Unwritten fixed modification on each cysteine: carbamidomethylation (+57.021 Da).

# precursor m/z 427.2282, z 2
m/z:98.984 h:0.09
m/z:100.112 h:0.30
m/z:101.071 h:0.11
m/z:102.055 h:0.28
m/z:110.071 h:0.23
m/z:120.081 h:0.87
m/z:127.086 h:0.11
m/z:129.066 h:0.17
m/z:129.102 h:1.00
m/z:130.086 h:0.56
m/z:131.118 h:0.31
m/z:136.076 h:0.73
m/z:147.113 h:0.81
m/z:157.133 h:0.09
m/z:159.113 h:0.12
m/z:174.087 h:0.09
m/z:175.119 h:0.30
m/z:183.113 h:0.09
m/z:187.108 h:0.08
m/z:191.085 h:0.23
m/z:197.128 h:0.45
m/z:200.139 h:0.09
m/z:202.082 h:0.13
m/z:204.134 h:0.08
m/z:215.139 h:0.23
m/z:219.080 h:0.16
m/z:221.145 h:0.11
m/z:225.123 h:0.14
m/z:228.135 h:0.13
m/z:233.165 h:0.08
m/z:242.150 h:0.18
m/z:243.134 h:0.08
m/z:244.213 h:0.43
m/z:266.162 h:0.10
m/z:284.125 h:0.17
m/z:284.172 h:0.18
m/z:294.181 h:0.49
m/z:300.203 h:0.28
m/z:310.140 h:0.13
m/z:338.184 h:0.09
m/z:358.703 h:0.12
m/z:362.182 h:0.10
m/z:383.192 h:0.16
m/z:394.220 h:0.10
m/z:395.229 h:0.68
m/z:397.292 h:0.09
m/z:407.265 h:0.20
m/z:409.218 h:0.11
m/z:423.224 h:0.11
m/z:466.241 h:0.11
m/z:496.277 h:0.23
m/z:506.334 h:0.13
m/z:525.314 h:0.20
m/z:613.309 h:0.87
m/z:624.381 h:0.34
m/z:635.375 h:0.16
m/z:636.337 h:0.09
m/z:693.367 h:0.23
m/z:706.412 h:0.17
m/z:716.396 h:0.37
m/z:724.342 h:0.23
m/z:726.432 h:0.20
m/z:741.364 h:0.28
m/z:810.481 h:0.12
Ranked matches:
1. M[Oxidation]AEVLFK (confidence 99%)
Elemental formula: C39H64N8O11S | Mass error: +0.4 ppm | From protein: Ankyrin repeat protein, putative (EHI_155190, C4LW73) | Protein's organism: Entamoeba histolytica | Order not fixed by the main ion series: none
Fragment annotation: 129.10 y1-H2O, 120.08 immonium F, 147.11 y1, 395.23 prec-CH4SO++, 130.09 y1-NH3, 294.18 y2, 102.06 immonium E, 191.09 a2, 496.28 b5-CH4SO, 407.27 y3, 706.41 y6, 284.13 b3-CH4SO, 635.38 y5, 219.08 b2, 383.19 b4-CH4SO, 506.33 y4

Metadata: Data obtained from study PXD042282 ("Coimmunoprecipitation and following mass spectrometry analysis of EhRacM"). The sample is from Entamoeba histolytica HM-1:IMSS. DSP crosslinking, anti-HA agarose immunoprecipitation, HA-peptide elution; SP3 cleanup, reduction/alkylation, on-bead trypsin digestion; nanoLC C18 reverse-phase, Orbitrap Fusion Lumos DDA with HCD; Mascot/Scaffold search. Experimental condition: strain: HM-1:IMSS; material: trophozoites; genotype: HA-EhRacM overexpression; treatment: DSP crosslinking; medium: BIS medium; extract: anti-HA co-immunoprecipitation eluate. Proteins were proteolysed with trypsin. MS instrument: Orbitrap Fusion Lumos.